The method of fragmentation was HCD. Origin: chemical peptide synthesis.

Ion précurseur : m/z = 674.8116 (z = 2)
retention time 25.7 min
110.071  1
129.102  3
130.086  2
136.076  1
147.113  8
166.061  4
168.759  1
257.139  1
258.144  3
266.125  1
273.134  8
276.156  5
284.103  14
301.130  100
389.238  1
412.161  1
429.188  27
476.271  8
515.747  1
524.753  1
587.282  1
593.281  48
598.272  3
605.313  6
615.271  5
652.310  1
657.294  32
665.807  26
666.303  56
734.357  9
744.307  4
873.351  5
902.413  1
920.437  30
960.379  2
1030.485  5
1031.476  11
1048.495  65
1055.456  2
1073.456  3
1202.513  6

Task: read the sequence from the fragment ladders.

Charge 2+ and m/z 674.8116 put the neutral mass of the precursor at 1347.609 Da.

In the y series, reading runs from the C-terminus and begins at water plus a proton (19.018):
y1 147.113: +128.095 = K
y2 276.156: +129.043 = E
y3 389.238: +113.082 = L/I
y4 476.271: +87.033 = S
y5 605.313: +129.042 = E
y6 734.357: +129.044 = E
y7 920.437: +186.080 = W
y8 1048.495: +128.058 = Q
Final y -> MH+: 300.12 = a gap that could be H + Y, or N + W

Reading the b ions from the N-terminus, with a proton (1.007) as the start:
b2 301.130: +300.123 = a gap that could be H + Y, or N + W
b3 429.188: +128.058 = Q
b4 615.271: +186.083 = W
b5 744.307: +129.036 = E
b6 873.351: +129.044 = E
b7 960.379: +87.028 = S
b9 1202.513: +242.134 = a gap that could be E + L/I, or K + N
Step from the last b ion to MH+ less water: 128.09 = K

Reading, N- to C-terminus: {300.123}QWEESLEK (unresolved stretches are given as masses). Any L could be I.

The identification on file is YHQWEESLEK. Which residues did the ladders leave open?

YH weighs 300.122, for the gap of 300.123.
The whole peptide comes to 1347.610 Da, against 1347.609 measured.

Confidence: 99%
Peak identities: imm. H 110.071, y1-H2O 129.102, y1-NH3 130.086, imm. Y 136.076, y1 147.113, y2-H2O 258.144, HQ internal 266.125, a2 273.134, y2 276.156, b2 301.130, y3 389.238, b3-NH3 412.161, b3 429.188, y4 476.271, y8-H2O(2+) 515.747, y8(2+) 524.753, y9(2+) 593.281, y5 605.313, b4 615.271, prec-H2O(2+) 665.807, prec-NH3(2+) 666.303, y6 734.357, b5 744.307, b6 873.351, y7 920.437, b7 960.379, y8-H2O 1030.485, y8-NH3 1031.476, y8 1048.495, b8-H2O 1055.456, b9 1202.513